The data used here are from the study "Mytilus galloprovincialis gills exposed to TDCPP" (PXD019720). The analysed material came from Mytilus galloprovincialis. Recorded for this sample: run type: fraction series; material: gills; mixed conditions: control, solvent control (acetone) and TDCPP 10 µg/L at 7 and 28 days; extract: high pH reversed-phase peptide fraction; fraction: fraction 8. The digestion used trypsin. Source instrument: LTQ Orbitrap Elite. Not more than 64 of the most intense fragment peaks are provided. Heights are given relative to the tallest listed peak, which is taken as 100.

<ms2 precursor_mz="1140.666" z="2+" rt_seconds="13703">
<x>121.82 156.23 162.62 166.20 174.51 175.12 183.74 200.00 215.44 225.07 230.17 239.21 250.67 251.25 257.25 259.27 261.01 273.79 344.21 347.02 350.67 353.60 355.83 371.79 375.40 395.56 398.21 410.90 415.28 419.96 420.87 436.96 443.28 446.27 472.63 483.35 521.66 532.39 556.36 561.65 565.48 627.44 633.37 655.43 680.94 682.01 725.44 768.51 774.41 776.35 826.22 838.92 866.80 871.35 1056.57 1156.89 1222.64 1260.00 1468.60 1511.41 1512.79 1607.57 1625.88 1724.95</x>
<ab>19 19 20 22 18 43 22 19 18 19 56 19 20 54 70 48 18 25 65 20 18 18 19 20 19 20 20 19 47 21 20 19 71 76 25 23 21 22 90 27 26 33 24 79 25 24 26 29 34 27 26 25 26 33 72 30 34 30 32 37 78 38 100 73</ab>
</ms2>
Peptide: [+229.1629]-NVLVLGATNIPWVLDSAIR
Certainty: fairly high, 90%
Modifications: a TMT 6/10/11-plex tag on the N-terminus
Matched intensity: 40%
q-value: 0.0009
From protein: vesicle-fusing ATPase (MGAL_10B041428, A0A8B6GF72)
Position in protein: 287-305
Species: Mytilus galloprovincialis
Residues whose order the peaks leave open: G6-I10, P11-D15, S16-I18
Peak annotations:
175.12: y1
230.17: cleaved tag
344.21: b1
415.28: a2
443.28: b2
446.27: y4
556.36: b3
655.43: b4
768.51: b5
1056.57: y9
1512.79: y14
1625.88: y15
1724.95: y16